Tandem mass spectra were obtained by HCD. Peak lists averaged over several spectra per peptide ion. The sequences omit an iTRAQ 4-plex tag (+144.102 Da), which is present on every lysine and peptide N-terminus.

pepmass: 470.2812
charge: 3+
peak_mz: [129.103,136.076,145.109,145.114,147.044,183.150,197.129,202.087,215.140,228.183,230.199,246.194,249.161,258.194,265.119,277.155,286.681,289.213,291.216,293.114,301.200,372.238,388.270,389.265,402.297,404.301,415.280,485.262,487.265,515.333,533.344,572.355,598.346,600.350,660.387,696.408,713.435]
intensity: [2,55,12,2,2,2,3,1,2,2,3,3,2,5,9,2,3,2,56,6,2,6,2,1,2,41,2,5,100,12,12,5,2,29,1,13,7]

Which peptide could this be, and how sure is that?
INDIIYEIK (99%)

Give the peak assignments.
487.265 b3
291.216 y1
136.076 imm. Y
404.301 y2
600.350 b4
696.408 y4
145.109 intact tag
515.333 y3-H2O
533.344 y3
265.119 int. YE-CO
713.435 b5
293.114 int. YE
372.238 b2
258.194 b1
572.355 a4
230.199 a1
249.161 int. IY-CO
277.155 int. IY

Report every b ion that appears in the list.
b1, b2, b3, b4 and b5.

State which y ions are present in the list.
y1, y2, y3 and y4.